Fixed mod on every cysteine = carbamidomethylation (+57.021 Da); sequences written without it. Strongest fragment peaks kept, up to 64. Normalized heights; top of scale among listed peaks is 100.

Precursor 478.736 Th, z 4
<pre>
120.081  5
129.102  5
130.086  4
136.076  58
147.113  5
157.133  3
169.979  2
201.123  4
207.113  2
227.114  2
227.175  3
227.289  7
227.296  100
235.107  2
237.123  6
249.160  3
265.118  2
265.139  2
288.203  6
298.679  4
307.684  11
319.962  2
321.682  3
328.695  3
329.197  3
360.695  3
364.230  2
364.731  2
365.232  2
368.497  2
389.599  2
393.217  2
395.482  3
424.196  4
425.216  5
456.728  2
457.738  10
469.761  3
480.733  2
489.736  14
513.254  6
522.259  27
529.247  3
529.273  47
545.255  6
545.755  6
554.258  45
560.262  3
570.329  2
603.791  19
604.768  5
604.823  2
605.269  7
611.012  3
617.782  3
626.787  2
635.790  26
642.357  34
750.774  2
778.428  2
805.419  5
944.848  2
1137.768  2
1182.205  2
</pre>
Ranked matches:
- SRLGDLYEEEM(+15.99)RELR, 0.99
Modified residues: oxidation on M11
Explained intensity: 59%
Backbone bonds with an ion: 7 of 14
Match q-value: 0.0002
Measured neutral mass: 1910.915 Da
Peaks accounted for:
  136.076 Imm-Y
  227.114 b_2-NH3
  265.139 b_5++
  288.203 y_2
  321.682 b_6++
  328.695 y_5-CH4SO++
  360.695 y_5++
  393.217 y_6-CH4SO++
  424.196 y_9+++
  425.216 y_6++
  457.738 y_7-CH4SO++
  480.733 y_7-H2O++
  489.736 y_7++
  522.259 y_8-CH4SO++
  529.273 b_5
  545.255 y_8-H2O++
  545.755 y_8-H2O++ iso1
  554.258 y_8++
  603.791 y_9-CH4SO++
  626.787 y_9-H2O++
  635.790 y_9++
  642.357 b_6
  805.419 b_7

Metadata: Source species: Homo sapiens. Digestion of the proteins employed trypsin. Instrument = Orbitrap Exploris 480; fragmentation = HCD.